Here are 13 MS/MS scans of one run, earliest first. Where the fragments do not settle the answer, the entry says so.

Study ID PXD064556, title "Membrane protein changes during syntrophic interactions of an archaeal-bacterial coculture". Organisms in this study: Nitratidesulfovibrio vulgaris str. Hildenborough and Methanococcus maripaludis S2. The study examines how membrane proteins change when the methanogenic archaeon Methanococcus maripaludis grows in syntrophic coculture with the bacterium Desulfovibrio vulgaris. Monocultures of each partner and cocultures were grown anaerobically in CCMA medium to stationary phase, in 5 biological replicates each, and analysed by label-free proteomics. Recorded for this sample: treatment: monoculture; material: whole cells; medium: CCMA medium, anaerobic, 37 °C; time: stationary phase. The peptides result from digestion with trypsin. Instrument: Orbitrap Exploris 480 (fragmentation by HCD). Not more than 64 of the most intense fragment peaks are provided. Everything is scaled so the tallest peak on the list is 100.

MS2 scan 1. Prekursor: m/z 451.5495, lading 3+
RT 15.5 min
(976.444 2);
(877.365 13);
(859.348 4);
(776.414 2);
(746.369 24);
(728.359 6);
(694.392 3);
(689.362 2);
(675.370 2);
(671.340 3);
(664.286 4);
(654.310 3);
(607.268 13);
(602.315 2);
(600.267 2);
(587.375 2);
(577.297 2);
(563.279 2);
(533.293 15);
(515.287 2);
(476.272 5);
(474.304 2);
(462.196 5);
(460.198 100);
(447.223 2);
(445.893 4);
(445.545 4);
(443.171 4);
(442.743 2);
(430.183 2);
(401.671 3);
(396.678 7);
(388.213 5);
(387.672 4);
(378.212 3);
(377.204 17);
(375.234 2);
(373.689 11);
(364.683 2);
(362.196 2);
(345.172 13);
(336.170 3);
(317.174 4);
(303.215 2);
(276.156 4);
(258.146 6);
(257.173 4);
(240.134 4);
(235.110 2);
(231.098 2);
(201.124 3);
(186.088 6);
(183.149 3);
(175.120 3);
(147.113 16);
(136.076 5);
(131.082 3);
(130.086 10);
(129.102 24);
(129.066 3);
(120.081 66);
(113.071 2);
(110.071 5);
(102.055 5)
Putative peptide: RGMDFGSS(-h2o)GVTEK
Estimated probability: 0.70
Close rivals: RGMDFGS(-h2o)SGVTEK - 0.20
The peaks do not settle the modification site.
From protein: CDC48 cell division cycle protein family member (MMP0176, Q6M0U2); Position in protein: 616-628
Explained peaks (top candidate): imm(E) (102.055); imm(F) (120.081); y1-H2O (129.102); y1-NH3 (130.086); y1 (147.113); int(VT) (201.124); int(TE) (231.098); y2-H2O (258.146); y2 (276.156); a3 (317.174); y7-H2O++ (336.170); b3 (345.172); y8-H2O++ (364.683); y8++ (373.689); y3 (377.204); b8-H2O++ (401.671); b9-H2O++ (430.183); b4-NH3 (443.171); precursor-H2O+++ (445.545); y9++ (447.223); b4 (460.198); y4 (476.272); y5-H2O (515.287); y5 (533.293); y6 (602.315); b5 (607.268); b6 (664.286); y7-H2O (671.340); y8-H2O (728.359); y8 (746.369); b9-H2O (859.348); b9 (877.365)

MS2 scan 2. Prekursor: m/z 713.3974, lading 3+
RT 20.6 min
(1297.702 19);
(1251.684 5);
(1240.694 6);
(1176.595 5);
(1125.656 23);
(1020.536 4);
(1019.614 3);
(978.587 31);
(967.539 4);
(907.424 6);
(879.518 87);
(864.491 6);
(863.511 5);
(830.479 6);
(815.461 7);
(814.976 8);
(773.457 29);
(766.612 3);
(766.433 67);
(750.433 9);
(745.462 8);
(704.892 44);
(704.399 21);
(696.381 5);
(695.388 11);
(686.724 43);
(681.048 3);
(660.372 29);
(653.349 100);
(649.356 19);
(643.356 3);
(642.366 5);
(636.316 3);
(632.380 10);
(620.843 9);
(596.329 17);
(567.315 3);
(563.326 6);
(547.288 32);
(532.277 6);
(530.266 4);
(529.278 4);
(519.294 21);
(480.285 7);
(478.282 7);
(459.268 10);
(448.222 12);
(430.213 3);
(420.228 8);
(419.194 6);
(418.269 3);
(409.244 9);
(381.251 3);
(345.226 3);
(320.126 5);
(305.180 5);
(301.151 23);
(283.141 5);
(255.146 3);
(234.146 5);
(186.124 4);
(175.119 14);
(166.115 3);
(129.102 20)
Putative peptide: VIVHGNN(deam)GDIVGVLGSKPPHK
Estimated probability: 0.55
Close rivals: VIVHGN(deam)NGDIVGVLGSKPPHK - 0.15
The peaks do not settle the modification site.
Explained peaks (top candidate): y1-H2O (129.102); y4 (478.282); y7 (750.433); y8 (863.511); b9 (907.424); y10 (1019.614); b10 (1020.536); b12 (1176.595)

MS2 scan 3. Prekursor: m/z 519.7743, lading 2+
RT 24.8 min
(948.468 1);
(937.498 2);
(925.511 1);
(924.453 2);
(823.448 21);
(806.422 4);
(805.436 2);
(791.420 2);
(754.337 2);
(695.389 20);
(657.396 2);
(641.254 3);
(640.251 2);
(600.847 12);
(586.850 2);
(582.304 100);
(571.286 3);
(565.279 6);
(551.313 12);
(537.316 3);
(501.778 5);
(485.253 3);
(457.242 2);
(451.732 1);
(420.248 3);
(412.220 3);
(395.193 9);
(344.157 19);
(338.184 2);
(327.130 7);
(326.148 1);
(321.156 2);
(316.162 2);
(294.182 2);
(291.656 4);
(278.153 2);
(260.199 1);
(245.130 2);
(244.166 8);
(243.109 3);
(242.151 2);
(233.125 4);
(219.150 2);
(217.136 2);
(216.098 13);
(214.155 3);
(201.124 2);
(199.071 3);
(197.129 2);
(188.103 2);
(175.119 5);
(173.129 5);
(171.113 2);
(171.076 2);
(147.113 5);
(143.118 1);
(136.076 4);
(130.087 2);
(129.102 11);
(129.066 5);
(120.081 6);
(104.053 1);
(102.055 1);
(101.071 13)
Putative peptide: TNQIPFYR
Estimated probability: 0.99
Modified residues: none; Calculated mass: 1037.5294 Da; Bond coverage: 7 of 7; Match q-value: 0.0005; From protein: Coenzyme F420 hydrogenase subunit alpha (fruA, Q6LXG9); Position in protein: 254-261; Specificity: one end was not made by the enzyme; Residues whose order the peaks leave open: none
Explained peaks: imm(Q) (101.071); imm(F) (120.081); imm(Y) (136.076); y1 (175.119); a2 (188.103); b2-NH3 (199.071); int(QI-CO) (214.155); b2 (216.098); int(PF-CO) (217.136); int(QI) (242.151); int(NQ) (243.109); int(PF) (245.130); y4++ (291.656); a3 (316.162); y2-NH3 (321.156); b3-H2O (326.148); b3-NH3 (327.130); y2 (338.184); b3 (344.157); b4 (457.242); y3 (485.253); y4-NH3 (565.279); y4 (582.304); y5 (695.389); y6-NH3 (806.422); y6 (823.448); y7 (937.498)

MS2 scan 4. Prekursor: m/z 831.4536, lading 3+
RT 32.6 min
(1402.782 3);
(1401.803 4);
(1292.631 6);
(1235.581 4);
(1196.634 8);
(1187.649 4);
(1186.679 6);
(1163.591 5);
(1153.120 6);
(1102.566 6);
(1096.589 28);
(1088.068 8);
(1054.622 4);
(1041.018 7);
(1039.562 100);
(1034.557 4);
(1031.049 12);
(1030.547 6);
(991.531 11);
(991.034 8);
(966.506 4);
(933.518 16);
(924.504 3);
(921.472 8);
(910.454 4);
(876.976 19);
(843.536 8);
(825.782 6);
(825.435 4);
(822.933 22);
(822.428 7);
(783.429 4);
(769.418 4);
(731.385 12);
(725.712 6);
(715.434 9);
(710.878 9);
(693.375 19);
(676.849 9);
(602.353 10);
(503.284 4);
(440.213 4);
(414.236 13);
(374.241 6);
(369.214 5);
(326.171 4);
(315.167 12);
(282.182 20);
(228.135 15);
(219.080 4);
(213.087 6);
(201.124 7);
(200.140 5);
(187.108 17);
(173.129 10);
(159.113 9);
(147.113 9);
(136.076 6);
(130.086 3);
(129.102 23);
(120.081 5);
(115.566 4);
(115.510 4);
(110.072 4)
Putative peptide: VSINPDLSTYSKDEVKIVENLK isolated at M+1
Estimated probability: 0.50
Close rivals: VSINPDLSTYSKDEVKLVENLK isolated at M+1 - 0.50
Leucine and isoleucine cannot be told apart here.
Explained peaks (top candidate): y1-H2O (129.102); y1-NH3 (130.086); imm(Y) (136.076); y1 (147.113); a2 (159.113); int(SI-CO) (173.129); b2 (187.108); int(IN-CO) (200.140); int(SI) (201.124); int(PD) (213.087); int(IN) (228.135); b3-H2O (282.182); int(SIN) (315.167); int(PDL) (326.171); y3 (374.241); b4 (414.236); int(INPD) (440.213); y4 (503.284); y5 (602.353); y6 (715.434); y19+++ (731.385); precursor-NH3+++ (825.435); y7 (843.536); y15++ (876.976); b9-NH3 (910.454); y16-H2O++ (924.504); y16++ (933.518); y17++ (991.034); y17++ M+1 (991.531); y18-H2O++ (1030.547); y18-NH3++ (1031.049); y18++ (1039.562); y9-NH3 (1054.622); y19-NH3++ (1088.068); y19++ (1096.589); y20++ (1153.120); y10 (1186.679); y21++ (1196.634); y12 (1401.803)

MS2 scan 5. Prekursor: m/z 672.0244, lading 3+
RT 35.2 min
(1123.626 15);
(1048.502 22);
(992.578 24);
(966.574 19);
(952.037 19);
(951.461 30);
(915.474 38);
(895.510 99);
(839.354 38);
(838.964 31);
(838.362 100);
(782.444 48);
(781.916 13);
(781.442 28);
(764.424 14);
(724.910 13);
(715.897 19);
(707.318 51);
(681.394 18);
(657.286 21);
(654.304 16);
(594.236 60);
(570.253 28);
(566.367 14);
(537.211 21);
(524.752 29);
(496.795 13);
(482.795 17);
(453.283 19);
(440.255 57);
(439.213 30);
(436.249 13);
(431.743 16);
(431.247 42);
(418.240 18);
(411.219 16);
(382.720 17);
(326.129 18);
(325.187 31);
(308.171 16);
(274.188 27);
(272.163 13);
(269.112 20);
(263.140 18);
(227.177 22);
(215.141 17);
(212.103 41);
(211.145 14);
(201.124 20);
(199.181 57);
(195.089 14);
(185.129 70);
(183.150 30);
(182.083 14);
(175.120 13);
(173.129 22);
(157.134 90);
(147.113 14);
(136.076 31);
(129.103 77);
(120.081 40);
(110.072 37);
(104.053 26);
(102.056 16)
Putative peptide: IAPNLKLDTPIMIGHMSY
Estimated probability: 0.99
Modified residues: none; Calculated mass: 2013.0427 Da; Bond coverage: 9 of 17; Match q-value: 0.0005; From protein: Archaeal glutamate synthase [NADPH] (gltB, Q6M137); Position in protein: 168-185; Specificity: one end was not made by the enzyme; Residues whose order the peaks leave open: I1-A2, P3-T9, H15-M16
Explained peaks: imm(M) (104.053); imm(H) (110.072); imm(Y) (136.076); a2 (157.134); y1 (182.083); b2 (185.129); y2 (269.112); int(IGH) (308.171); int(PNL) (325.187); int(GHM) (326.129); int(MIGH) (439.213); int(PNLK) (453.283); y9++ (524.752); y4 (537.211); int(PNLKL) (566.367); y5 (594.236); int(PNLKLD) (681.394); y6 (707.318); y7 (838.362); y16++ (915.474); y8 (951.461); b9 (966.574); y9 (1048.502)

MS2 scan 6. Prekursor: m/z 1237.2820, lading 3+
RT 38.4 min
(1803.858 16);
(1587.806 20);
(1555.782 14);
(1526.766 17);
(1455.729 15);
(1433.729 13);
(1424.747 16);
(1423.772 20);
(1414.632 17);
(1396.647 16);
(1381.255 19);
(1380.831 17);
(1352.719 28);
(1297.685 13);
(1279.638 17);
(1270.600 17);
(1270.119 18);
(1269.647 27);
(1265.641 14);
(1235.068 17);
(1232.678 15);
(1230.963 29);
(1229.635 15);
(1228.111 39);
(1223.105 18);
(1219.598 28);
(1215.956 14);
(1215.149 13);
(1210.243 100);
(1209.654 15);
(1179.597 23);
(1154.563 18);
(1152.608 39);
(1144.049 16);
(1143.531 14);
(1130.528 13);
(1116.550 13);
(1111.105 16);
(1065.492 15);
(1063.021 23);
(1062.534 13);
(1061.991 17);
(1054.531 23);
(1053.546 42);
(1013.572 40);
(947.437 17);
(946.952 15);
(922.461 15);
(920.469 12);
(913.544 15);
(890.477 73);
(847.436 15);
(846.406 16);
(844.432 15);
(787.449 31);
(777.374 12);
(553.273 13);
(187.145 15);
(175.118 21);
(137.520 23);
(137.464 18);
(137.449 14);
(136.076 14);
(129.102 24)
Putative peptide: ITDSNKNAGSQTFDIGKDMVYASIVYPNQVSAFK isolated at M+1
Estimated probability: 0.55
Explained peaks: y1-H2O (129.102); imm(Y) (136.076); a2 (187.145); b8 (844.432); y8 (890.477); b18++ (946.952); y9 (1053.546); b20++ (1061.991); b21++ (1143.531); y10 (1152.608); precursor-H2O+++ (1230.963); b24-H2O++ (1270.119); b24-NH3++ (1270.600); y12 (1352.719); y13 (1423.772)

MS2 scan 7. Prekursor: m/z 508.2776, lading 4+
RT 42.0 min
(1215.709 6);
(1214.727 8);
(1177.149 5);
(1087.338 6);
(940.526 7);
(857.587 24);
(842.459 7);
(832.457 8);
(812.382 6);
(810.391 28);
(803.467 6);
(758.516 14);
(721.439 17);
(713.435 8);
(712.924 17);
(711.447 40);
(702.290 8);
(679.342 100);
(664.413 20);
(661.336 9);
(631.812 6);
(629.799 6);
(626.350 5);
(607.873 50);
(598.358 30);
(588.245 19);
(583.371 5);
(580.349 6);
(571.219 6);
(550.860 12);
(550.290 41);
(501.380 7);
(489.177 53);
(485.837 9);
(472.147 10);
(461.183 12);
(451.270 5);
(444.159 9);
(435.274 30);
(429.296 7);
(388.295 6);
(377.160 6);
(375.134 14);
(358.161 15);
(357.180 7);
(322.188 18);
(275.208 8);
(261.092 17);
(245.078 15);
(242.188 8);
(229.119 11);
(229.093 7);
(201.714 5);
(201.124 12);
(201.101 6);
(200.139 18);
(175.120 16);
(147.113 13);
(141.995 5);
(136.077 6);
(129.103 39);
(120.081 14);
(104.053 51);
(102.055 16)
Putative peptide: MENNVNIDEIVEKLLKK isolated at M+1
Estimated probability: 0.80
Close rivals: MENNVN(deam)IDEIVEKLLKK - 0.05
The 1 Da shift has two readings: isotope or deamidation.
From protein: 3-hydroxy-3-methylglutaryl coenzyme A reductase (hmgA, Q6M131); Position in protein: 1-17
Explained peaks (top candidate): imm(E) (102.055); imm(M) (104.053); y1-H2O (129.103); y1 (147.113); b2 (261.092); y2 (275.208); int(IDE) (358.161); b3 (375.134); y3 (388.295); y7++ (429.296); a4 (461.183); b4-NH3 (472.147); y8++ (485.837); b4 (489.177); y4 (501.380); b5-NH3 (571.219); b5 (588.245); y10++ (607.873); y11++ (664.413); b6 (702.290); y12-NH3++ (712.924); y12++ (721.439); y6 (758.516); y7 (857.587); y16-H2O++ (940.526); y10 (1214.727)

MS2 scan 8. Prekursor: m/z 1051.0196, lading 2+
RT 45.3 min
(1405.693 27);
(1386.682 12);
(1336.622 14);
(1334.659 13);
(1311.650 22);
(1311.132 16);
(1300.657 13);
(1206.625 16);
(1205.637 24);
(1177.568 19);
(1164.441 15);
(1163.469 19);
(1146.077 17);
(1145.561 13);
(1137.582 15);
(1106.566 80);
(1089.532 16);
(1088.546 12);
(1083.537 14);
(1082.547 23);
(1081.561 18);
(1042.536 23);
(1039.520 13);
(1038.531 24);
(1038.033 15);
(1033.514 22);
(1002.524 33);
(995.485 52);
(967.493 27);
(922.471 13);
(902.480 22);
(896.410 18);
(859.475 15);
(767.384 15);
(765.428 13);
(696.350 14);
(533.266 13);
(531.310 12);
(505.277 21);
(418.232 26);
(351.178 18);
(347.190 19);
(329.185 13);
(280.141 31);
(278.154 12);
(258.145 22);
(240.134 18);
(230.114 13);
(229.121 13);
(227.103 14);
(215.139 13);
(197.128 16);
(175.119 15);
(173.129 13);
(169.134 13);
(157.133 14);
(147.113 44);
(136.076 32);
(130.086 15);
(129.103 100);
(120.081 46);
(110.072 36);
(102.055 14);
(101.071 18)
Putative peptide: KEAGFYAEVPEDLFNLMK
Estimated probability: 0.99
Modified residues: none; Calculated mass: 2100.0238 Da; Bond coverage: 11 of 17; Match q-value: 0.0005; From protein: Small ribosomal subunit protein uS15 (rps15, Q6LWX5); Position in protein: 76-93; Specificity: one end was not made by the enzyme; Residues whose order the peaks leave open: K1-E2, G4-F5, P10-D12, L13-F14, N15-L16
Explained peaks: imm(E) (102.055); imm(F) (120.081); y1-H2O (129.103); y1-NH3 (130.086); imm(Y) (136.076); y1 (147.113); b2-H2O (240.134); b2 (258.145); y2 (278.154); b3 (329.185); y4 (505.277); b5 (533.266); y6 (765.428); b7 (767.384); b8 (896.410); a9 (967.493); b9 (995.485); y9-H2O (1088.546); y9-NH3 (1089.532); y9 (1106.566); y10 (1205.637); y11 (1334.659); b12 (1336.622); y12 (1405.693)

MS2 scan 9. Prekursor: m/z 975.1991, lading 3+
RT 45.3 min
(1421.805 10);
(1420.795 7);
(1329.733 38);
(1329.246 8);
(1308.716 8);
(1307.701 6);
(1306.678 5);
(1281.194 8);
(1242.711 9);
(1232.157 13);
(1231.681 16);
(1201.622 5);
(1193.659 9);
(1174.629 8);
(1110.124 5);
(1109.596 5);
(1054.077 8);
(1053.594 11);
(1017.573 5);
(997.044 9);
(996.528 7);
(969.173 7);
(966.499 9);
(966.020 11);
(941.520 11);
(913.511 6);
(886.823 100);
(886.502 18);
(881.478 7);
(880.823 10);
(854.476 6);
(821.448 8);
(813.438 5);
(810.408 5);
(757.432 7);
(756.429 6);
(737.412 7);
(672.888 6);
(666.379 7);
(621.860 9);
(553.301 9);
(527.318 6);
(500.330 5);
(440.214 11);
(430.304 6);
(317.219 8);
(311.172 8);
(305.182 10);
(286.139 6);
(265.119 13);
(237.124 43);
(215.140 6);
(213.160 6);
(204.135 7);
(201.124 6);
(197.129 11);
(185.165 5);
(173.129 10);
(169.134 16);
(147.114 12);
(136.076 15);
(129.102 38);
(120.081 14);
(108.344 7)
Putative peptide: TYPVN(deam)EIIKLYDETPKEDMIVLGLK isolated at M+1
Estimated probability: 0.75
Close rivals: TYPVNEIIKLYDETPKEDMIVLGLK isolated at M+2 - 0.15
The 1 Da shift has two readings: isotope or deamidation.
From protein: Uncharacterized protein (MMP1312, Q6LXN7); Position in protein: 141-165
Explained peaks (top candidate): y1-H2O (129.102); imm(Y) (136.076); y1 (147.114); a2 (237.124); b2 (265.119); y3 (317.219); y4 (430.304); y11++ (621.860); y23+++ (886.823); precursor-NH3+++ (969.173); y9 (1017.573); y11 (1242.711); y22++ (1281.194); y23++ (1329.733)

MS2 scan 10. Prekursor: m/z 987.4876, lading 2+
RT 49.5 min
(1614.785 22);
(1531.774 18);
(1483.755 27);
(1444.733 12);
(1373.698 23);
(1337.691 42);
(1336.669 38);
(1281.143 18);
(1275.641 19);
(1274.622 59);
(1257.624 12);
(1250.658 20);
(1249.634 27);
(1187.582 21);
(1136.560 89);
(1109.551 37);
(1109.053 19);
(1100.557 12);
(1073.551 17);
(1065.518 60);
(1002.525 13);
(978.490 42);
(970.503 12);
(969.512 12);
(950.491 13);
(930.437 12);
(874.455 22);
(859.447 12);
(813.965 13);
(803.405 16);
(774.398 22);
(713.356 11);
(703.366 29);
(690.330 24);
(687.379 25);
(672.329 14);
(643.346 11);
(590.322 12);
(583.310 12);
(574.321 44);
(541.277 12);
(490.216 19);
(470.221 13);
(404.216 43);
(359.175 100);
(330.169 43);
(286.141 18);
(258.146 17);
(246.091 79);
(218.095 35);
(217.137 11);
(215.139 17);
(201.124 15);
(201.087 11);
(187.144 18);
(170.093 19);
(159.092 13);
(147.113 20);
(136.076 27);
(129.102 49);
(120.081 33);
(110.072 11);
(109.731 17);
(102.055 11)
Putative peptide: NMIMFSIASGFAEGIGAEK isolated at M+1
Estimated probability: 0.99
Modified residues: none; Calculated mass: 1971.9434 Da; Bond coverage: 13 of 18; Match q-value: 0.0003; From protein: 7-cyano-7-deazaguanine synthase (queC, Q6M0P3); Position in protein: 105-123; Residues whose order the peaks leave open: N1-M2, G10-F11, G14-I15, G16-E18
Explained peaks: imm(E) (102.055); imm(F) (120.081); y1-H2O (129.102); y1 (147.113); int(AE) (201.087); int(SI) (201.124); a2 (218.095); b2 (246.091); y2-H2O (258.146); y3-NH3 (330.169); b3 (359.175); y4 (404.216); b4 (490.216); y6 (574.321); y7 (703.366); y8 (774.398); y10 (978.490); y11 (1065.518); y12 (1136.560); y13 (1249.634); y14 (1336.669); y15 (1483.755); y16 (1614.785)

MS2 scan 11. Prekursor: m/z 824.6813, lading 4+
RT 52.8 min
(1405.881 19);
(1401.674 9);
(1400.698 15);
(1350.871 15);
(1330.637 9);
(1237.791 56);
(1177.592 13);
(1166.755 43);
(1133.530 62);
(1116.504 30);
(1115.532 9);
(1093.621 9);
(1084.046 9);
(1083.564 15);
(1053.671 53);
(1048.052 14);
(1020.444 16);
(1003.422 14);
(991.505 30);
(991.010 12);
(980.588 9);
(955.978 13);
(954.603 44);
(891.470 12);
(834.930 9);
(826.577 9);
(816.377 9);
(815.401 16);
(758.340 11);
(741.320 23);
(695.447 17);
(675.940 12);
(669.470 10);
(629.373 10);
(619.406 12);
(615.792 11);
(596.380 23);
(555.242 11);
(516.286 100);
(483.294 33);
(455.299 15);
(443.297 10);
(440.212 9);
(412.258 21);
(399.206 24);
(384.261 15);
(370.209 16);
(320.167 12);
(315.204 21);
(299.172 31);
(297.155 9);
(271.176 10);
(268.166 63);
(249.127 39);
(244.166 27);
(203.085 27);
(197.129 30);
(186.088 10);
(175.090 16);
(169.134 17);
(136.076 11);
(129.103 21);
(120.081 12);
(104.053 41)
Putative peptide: GAPAIGVAAAYGMALAELN(deam)GEDMEKAYLELKK
Estimated probability: 0.45
Explained peaks: imm(M) (104.053); y1-H2O (129.103); imm(Y) (136.076); b4 (297.155); y14++ (834.930); y15++ (891.470); y16++ (955.978); y17++ (991.505); y18++ (1048.052); y19++ (1083.564); y21++ (1177.592)

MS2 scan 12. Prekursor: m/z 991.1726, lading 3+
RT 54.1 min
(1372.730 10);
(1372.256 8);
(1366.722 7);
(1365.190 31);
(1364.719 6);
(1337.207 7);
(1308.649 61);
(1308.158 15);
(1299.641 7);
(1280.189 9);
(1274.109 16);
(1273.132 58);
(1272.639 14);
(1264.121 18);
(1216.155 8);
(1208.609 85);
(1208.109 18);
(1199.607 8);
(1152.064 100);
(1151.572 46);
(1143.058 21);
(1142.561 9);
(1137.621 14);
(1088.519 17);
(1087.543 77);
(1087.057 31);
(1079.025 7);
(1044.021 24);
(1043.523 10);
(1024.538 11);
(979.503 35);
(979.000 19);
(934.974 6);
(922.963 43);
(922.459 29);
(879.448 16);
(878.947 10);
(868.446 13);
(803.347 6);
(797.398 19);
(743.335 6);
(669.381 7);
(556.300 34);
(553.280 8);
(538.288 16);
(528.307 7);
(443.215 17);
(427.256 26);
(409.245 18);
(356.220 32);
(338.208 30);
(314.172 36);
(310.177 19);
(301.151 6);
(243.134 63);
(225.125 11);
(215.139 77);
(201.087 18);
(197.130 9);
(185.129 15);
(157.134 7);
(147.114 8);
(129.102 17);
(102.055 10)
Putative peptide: EILAEIESELSN(deam)NYEVLRAPFGWYK
Estimated probability: 0.35
Close rivals: EILAEIESELSNN(deam)YEVLRAPFGWYK - 0.30; EILAEIESELSNNYEVLRAPFGWYK isolated at M+1 - 0.10
Explained peaks (top candidate): a1 (102.055); y1-H2O (129.102); y1 (147.114); int(LA-CO) (157.134); int(LA) (185.129); int(AE) (201.087); a2 (215.139); b2-H2O (225.125); b2 (243.134); y2 (310.177); int(LAE) (314.172); b3-H2O (338.208); b3 (356.220); b4-H2O (409.245); b4 (427.256); int(AEIE) (443.215); a5 (528.307); b5-H2O (538.288); y4 (553.280); b5 (556.300); b6 (669.381); y6 (797.398); y7 (868.446); y14++ (879.448); y15++ (922.963); y16++ (979.503); y8 (1024.538); b18-H2O++ (1043.523); y17++ (1044.021); b19-H2O++ (1079.025); y18++ (1087.543); y9 (1137.621); y19-H2O++ (1143.058); y19++ (1152.064); y20-H2O++ (1199.607); y20++ (1208.609); y21-H2O++ (1264.121); y21++ (1273.132); y22-H2O++ (1299.641); y22++ (1308.649); y23++ (1365.190)

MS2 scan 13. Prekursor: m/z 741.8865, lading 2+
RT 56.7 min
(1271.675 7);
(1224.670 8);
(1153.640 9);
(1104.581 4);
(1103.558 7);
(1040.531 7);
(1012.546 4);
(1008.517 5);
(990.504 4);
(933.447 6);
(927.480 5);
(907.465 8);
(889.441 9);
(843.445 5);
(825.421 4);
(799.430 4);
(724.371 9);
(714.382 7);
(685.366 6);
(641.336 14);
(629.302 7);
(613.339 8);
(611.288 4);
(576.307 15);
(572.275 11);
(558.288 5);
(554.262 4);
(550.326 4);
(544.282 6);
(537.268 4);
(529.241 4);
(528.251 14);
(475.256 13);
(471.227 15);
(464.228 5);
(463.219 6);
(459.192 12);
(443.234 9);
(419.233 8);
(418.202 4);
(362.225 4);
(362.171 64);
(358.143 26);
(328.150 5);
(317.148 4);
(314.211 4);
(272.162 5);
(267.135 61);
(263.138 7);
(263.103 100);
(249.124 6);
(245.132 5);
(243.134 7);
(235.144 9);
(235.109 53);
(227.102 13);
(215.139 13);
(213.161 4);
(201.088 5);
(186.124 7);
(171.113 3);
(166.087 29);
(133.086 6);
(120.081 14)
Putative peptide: DFVITPEMIGLTF
Estimated probability: 0.99
Modified residues: none; Calculated mass: 1481.7476 Da; Bond coverage: 8 of 12; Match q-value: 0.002; From protein: Small ribosomal subunit protein uS19 (rps19, Q6LX07); Position in protein: 98-110; Specificity: one end was not made by the enzyme; Residues whose order the peaks leave open: D1-F2, P6-M8, I9-G10
Explained peaks: imm(F) (120.081); y1 (166.087); int(IG) (171.113); int(VI) (213.161); int(IT) (215.139); int(PE) (227.102); a2 (235.109); int(MI) (245.132); y2-H2O (249.124); b2 (263.103); y2 (267.135); int(GLT) (272.162); int(VIT) (314.211); int(TPE) (328.150); int(PEM) (358.143); b3 (362.171); y4-H2O (419.233); int(TPEM) (459.192); int(PEMI) (471.227); b4 (475.256); int(PEMIG) (528.251); y5 (550.326); b5-H2O (558.288); b5 (576.307); int(PEMIGL) (641.336); y8-H2O (889.441); y8 (907.465); b8 (933.447); y9-H2O (990.504); y9 (1008.517); b10 (1103.558)